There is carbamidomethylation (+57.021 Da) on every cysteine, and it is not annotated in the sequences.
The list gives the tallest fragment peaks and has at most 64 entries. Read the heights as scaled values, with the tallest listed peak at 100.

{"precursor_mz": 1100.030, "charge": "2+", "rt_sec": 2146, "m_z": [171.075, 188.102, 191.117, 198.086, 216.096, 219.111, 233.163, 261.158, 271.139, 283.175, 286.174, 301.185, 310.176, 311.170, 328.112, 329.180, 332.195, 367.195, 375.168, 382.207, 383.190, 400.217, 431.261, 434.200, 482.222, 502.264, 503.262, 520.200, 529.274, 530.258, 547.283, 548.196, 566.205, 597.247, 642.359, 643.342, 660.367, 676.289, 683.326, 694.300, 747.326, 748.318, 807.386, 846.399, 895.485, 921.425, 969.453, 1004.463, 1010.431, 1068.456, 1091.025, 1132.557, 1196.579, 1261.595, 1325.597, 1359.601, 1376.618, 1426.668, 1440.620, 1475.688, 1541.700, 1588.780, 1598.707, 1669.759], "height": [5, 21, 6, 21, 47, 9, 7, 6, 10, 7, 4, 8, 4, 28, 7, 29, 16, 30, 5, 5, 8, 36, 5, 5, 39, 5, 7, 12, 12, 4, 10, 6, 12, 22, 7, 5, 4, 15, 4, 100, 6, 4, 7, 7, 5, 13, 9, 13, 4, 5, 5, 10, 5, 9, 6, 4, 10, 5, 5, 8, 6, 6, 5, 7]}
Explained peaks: y2 +YK = 310.176; y3 +G = 367.195; y4 +D = 482.222; y5 +N[Deamidated] = 597.247; y6 +P = 694.300; y7 +L = 807.386; y8 +N = 921.425; y9 +M[Oxidation] = 1068.456; y11 +EK = 1325.597; y12 +D = 1440.620; b2 +NT = 216.096; b3 +I = 329.180; b4 +A = 400.217; b5 +F = 547.283; b6 +L = 660.367; y6-H2O = 676.289; y9-CH4SO = 1004.463; y10-CH4SO = 1132.557; y12-CH4SO = 1376.618; y13-CH4SO = 1475.688; y14-CH4SO = 1588.780; b2-H2O = 198.086; b3-H2O = 311.170; b4-H2O = 382.207; b4-NH3 = 383.190; b5-H2O = 529.274; b5-NH3 = 530.258; b6-H2O = 642.359; b6-NH3 = 643.342; b11-NH3 = 1261.595; a2 = 188.102; a3 = 301.185; p-H2O++ = 1091.025; internal-AF-CO = 191.117; internal-AF = 219.111; internal-FL-CO = 233.163; internal-FL = 261.158; internal-TIA = 286.174; internal-PN[Deamidated]D = 328.112; internal-IAF = 332.195; internal-M[Oxidation]NL = 375.168; internal-AFLV = 431.261; internal-KM[Oxidation]NL = 503.262; internal-DEKM[Oxidation] = 520.200; internal-PN[Deamidated]DGY = 548.196
Putative peptide: NTIAFLVDEKM[Oxidation]NLPN[Deamidated]DGYK
Est. probability: 0.99
Other candidates: none in contention
Mods: oxidation on M11 and deamidation on N15; Chemical formula: C97H151N23O33S; Monoisotopic mass: 2198.0565 Da; Intensity explained: 85%; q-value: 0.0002; Source protein: beta-N-acetylhexosaminidase (Fjoh_4808, A5FAG5); Protein positions: 83-101; Precursor neutral mass: 2198.045 Da

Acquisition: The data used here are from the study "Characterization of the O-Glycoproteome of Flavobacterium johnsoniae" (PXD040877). Sample origin: Flavobacterium johnsoniae UW101. Conditions of this sample: strain: UW101; material: soluble fraction; extract: SDS-PAGE gel bands, trypsin digest. The protease here was trypsin. MS/MS acquired on Orbitrap Fusion Lumos.